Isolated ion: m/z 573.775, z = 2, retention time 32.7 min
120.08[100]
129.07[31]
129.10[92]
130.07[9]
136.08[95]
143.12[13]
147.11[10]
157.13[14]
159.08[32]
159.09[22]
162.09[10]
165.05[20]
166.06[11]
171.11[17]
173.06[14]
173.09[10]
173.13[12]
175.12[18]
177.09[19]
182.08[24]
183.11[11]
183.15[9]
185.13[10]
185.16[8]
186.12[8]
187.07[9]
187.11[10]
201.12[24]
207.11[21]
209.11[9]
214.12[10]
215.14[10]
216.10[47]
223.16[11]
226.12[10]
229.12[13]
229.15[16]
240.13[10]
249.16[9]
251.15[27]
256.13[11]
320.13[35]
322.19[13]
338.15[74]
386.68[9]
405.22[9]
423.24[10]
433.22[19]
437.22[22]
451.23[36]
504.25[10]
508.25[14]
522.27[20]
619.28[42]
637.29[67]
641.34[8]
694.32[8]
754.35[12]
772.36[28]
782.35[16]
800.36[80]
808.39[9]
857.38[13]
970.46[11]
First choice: EAHLADYLGAS (prob. 0.99)
Molecular formula: C50H75N13O18
Calculated mass: 1145.5353 Da
Backbone bonds with an ion: 6 of 10
Cleavage: one end was not made by the enzyme
Peak assignments:
120.08[100] [unassigned]
129.07[31] [internal-GA]
129.10[92] [unassigned]
130.07[9] [unassigned]
136.08[95] [immonium Y]
143.12[13] [internal-LG-CO]
147.11[10] [unassigned]
157.13[14] [internal-LA-CO]
159.08[32] [y(2)-H2O]
159.09[22] [unassigned]
162.09[10] [unassigned]
165.05[20] [unassigned]
166.06[11] [unassigned]
171.11[17] [internal-LG]
173.06[14] [unassigned]
173.09[10] [a(2)]
173.13[12] [unassigned]
175.12[18] [unassigned]
177.09[19] [y(2)]
182.08[24] [unassigned]
183.11[11] [unassigned]
183.15[9] [unassigned]
185.13[10] [internal-LA]
185.16[8] [unassigned]
186.12[8] [unassigned]
187.07[9] [internal-AD]
187.11[10] [unassigned]
201.12[24] [unassigned]
207.11[21] [unassigned]
209.11[9] [unassigned]
214.12[10] [unassigned]
215.14[10] [unassigned]
216.10[47] [y(3)-H2O]
223.16[11] [internal-HL-CO]
226.12[10] [unassigned]
229.12[13] [unassigned]
229.15[16] [unassigned]
240.13[10] [unassigned]
249.16[9] [unassigned]
251.15[27] [internal-HL]
256.13[11] [unassigned]
320.13[35] [b(3)-H2O]
322.19[13] [internal-AHL]
338.15[74] [b(3)]
386.68[9] [unassigned]
405.22[9] [unassigned]
423.24[10] [a(4)]
433.22[19] [b(4)-H2O]
437.22[22] [internal-HLAD]
451.23[36] [b(4)]
504.25[10] [b(5)-H2O]
508.25[14] [unassigned]
522.27[20] [b(5)]
619.28[42] [b(6)-H2O]
637.29[67] [b(6)]
641.34[8] [unassigned]
694.32[8] [unassigned]
754.35[12] [unassigned]
772.36[28] [a(7)]
782.35[16] [b(7)-H2O]
800.36[80] [b(7)]
808.39[9] [unassigned]
857.38[13] [unassigned]
970.46[11] [b(9)]

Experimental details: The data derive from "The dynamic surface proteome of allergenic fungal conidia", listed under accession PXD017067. Experimental condition: organism: Alternaria alternata; material: resting conidia. Digestion protease: trypsin. Acquired on Q Exactive.